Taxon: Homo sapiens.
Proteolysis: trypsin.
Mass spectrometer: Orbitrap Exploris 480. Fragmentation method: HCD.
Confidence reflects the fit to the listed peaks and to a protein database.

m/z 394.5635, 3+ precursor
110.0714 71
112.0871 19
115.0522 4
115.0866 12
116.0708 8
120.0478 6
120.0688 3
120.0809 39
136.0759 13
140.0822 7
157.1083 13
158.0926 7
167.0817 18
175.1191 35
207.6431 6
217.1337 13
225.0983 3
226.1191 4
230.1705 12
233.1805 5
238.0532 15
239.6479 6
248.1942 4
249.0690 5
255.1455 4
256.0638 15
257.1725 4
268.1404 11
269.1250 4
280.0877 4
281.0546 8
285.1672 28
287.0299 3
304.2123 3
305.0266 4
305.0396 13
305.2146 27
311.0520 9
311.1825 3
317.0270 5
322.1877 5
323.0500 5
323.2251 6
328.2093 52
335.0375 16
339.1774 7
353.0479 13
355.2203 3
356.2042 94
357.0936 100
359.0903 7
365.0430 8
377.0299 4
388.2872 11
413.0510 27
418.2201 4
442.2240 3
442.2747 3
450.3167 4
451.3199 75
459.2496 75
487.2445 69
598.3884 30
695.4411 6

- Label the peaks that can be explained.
  - y1, 451.3199
- y2, 598.3884
- y3, 695.4411
- b2, 285.1672
- b3, 356.2042
- b4, 487.2445
- b2-17, 268.1404
- b3-17, 339.1774
- a2, 257.1725
- a3, 328.2093
- a4, 459.2496
- imm R-17, 112.0871
- imm F, 120.0809
- tag ion, 305.2146

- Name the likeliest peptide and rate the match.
  RQAMPFK(+304.21)
Conf.: high

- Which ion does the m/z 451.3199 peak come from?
  The ion at m/z 451.3199 is y1, corresponding to the last residue (K), charge 1+.

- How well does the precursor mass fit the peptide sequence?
  Calculated m/z: 394.5643; error: -2.1 ppm.

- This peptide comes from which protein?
  Large ribosomal subunit protein eL14 (RPL14, P50914), residues 47 to 53.